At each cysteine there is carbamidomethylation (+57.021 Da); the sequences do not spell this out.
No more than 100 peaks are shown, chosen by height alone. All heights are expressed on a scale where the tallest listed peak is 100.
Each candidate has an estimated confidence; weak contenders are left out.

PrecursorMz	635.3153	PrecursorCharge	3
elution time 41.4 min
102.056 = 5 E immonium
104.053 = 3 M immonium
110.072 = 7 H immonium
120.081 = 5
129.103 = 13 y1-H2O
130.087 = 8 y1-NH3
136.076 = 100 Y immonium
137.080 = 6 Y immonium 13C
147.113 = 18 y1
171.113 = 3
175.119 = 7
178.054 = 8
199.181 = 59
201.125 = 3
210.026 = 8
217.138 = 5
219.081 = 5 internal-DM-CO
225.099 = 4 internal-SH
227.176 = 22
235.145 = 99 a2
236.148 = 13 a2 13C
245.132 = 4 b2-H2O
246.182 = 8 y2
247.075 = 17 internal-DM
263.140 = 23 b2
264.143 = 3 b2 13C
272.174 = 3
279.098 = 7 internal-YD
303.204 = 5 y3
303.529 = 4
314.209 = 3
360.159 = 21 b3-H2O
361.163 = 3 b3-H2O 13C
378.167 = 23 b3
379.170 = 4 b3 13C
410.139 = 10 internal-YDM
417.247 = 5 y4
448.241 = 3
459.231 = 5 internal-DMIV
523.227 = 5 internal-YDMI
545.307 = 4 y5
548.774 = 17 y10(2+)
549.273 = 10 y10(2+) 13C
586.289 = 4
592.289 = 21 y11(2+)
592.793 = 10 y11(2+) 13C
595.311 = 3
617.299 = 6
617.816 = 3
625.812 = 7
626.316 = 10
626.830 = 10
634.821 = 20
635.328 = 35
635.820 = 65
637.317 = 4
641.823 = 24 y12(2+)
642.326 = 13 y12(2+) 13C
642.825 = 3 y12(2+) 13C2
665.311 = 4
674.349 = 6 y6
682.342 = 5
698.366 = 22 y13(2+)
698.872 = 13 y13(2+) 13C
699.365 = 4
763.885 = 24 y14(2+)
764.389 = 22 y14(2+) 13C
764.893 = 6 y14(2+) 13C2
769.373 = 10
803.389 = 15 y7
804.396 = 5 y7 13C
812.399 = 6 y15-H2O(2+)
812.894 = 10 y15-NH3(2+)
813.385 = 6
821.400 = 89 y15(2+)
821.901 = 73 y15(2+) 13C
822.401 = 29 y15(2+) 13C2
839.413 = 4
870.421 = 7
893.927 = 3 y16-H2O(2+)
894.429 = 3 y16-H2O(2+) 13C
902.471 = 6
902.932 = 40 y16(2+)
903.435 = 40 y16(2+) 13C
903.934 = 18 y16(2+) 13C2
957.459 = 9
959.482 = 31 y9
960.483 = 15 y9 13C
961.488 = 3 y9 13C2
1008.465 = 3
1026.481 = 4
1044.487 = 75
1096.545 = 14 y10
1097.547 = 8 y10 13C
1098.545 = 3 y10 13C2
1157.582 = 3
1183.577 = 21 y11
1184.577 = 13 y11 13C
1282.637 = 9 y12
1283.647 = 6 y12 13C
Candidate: VYDMIVSHGVEEQNGVK (99%)
Modifications: none
Precursor error: +5.0 ppm
Explained intensity: 71%
Bonds covered: 15 of 16
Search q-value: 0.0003
Observed mass: 1902.924 Da

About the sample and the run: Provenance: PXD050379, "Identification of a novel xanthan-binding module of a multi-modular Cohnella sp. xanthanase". Sample from Cohnella sp. The digestion used trypsin. Mass spectrometer Q Exactive HF, fragmentation HCD.